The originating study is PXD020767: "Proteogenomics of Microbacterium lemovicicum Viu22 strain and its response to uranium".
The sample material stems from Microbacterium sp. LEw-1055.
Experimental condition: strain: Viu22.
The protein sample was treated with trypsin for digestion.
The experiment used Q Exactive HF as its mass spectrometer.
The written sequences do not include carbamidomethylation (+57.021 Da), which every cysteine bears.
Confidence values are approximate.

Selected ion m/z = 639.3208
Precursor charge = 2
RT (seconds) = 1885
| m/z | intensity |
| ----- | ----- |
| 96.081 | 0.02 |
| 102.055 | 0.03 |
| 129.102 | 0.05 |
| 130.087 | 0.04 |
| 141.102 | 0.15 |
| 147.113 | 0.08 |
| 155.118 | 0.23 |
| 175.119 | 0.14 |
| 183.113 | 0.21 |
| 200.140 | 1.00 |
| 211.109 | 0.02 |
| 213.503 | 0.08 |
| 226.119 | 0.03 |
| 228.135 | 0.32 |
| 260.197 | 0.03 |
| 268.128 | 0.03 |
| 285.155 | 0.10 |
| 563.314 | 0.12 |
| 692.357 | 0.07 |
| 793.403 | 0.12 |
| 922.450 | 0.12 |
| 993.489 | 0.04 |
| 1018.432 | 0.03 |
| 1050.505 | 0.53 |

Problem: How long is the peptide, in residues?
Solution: It contains 12 residues.

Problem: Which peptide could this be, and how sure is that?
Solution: NIGAETESTTVR (almost certain, 99%)

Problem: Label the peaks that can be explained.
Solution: 102.06 = Imm-E | 175.12 = y(1) | 200.14 = a(2) | 211.11 = b(2)-NH3 | 228.14 = b(2) | 268.13 = b(3)-NH3 | 285.16 = b(3) | 563.31 = y(5) | 692.36 = y(6) | 793.40 = y(7) | 922.45 = y(8) | 993.49 = y(9) | 1050.51 = y(10)

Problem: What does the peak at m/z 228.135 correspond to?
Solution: m/z 228.135 represents b(2), namely the first 2 residues (NI), charge 1+.

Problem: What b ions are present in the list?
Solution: b2 and b3.

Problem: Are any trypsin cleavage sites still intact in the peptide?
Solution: No missed sites.